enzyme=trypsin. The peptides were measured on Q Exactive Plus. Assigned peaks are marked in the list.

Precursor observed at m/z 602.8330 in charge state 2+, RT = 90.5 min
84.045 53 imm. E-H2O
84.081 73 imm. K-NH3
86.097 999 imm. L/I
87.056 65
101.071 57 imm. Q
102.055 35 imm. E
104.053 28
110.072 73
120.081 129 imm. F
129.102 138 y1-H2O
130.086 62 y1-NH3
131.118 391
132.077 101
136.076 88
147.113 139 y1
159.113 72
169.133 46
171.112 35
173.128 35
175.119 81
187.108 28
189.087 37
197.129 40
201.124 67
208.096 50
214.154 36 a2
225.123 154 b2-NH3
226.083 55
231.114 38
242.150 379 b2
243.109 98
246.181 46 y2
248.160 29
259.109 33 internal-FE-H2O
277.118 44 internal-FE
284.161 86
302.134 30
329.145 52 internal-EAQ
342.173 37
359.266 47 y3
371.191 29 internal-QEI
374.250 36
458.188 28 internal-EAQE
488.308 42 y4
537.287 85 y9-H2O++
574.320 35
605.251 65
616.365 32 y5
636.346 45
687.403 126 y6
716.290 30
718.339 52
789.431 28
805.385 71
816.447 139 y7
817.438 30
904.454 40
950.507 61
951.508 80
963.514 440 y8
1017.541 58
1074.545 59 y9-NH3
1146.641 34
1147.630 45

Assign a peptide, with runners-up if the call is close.
1. LQFEAQEIVK [high]

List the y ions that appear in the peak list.
y1, y2, y3, y4, y5, y6, y7 and y8.

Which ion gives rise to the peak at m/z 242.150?
m/z 242.150 is b2: the first 2 residues (LQ), charge 1+.

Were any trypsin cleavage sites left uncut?
Missed cleavages: none.

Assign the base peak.
m/z 86.097 is due to imm. L/I, that is, the immonium ion of leucine or isoleucine.